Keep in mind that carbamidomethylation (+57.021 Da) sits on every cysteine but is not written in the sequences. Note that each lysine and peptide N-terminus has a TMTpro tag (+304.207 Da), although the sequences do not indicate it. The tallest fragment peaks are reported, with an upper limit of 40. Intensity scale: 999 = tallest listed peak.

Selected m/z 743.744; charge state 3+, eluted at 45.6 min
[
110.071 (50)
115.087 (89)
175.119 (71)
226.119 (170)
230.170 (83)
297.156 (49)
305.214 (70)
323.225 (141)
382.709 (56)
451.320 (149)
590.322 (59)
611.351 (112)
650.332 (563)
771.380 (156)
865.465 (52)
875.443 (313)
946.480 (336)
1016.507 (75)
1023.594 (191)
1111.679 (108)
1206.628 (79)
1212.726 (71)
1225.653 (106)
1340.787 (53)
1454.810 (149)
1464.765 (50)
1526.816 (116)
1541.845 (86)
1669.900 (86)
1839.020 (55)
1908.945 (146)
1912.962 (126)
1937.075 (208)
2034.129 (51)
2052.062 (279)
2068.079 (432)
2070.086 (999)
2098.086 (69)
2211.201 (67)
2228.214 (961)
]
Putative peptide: GNNLSTISDTSPMKR
ID confidence: 90%
Other possibilities: nothing close
Theoretical neutral mass: 2228.2080 Da; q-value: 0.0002; Residues whose order the peaks leave open: G1-N3, S5-I7, S8-D9, T10-K14
Peak identities: y1 = 175.119, y6 = 1023.594, y8 = 1225.653, y11 = 1526.816, b3 = 590.322, b9 = 1206.628, cleaved tag = 305.214
Apparently also in the isolation window: KCTLTQDSQCSDGLCCK (4+, m/z 744.12): y1 = 451.320, y2 = 611.351, y3 = 771.380, b4 = 1111.679, b5 = 1212.726, b6 = 1340.787

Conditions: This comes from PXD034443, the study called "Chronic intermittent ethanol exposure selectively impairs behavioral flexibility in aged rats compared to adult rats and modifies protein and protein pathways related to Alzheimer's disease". This one is from Rattus norvegicus. The protein sample was treated with trypsin for digestion. Instrument for these spectra: Q Exactive HF.